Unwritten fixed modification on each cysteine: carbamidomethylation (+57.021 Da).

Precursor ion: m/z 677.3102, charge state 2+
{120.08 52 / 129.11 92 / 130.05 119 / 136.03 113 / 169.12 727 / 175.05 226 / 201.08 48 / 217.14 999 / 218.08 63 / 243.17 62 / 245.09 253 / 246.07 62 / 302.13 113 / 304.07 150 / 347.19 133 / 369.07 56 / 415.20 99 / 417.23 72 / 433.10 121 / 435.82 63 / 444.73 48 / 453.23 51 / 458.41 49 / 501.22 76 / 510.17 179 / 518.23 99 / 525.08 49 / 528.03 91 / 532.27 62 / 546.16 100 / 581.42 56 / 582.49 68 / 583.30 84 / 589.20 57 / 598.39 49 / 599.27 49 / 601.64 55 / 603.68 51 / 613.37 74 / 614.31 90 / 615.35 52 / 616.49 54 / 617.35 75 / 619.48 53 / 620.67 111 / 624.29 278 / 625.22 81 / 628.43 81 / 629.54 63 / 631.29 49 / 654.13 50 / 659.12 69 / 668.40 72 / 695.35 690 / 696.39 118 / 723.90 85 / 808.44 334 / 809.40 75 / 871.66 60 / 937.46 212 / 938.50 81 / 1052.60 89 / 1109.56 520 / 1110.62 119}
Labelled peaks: y1 at 175.05, y3 at 347.19, y4 at 510.17, y5 at 624.29, y6 at 695.35, y7 at 808.44, y8 at 937.46, y9 at 1052.60, y10 at 1109.56, b2 at 245.09, b3 at 302.13, b4 at 417.23, b5 at 546.16, a2 at 217.14, a5 at 518.23, a6 at 631.29, prec-H2O^2+ at 668.40, imm(Y) at 136.03, y5 isotope at 625.22, y6 isotope at 696.39, y7 isotope at 809.40, y8 isotope at 938.50, y10 isotope at 1110.62
Match: IMGDELANYGDR
Certainty: 0.99
Precursor mass error: +2.1 ppm | Matched intensity: 59% | Stretches of unproven order: I1-M2, G10-D11

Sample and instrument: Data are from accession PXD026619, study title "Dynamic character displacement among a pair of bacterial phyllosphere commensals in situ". Species in the dataset: Rhizobium sp. Leaf68 and Sphingomonas sp. Leaf257. Protease for the digest: trypsin. MS/MS on Orbitrap Fusion, fragmentation by HCD. MS2 resolution: low (0.5 m/z tolerance).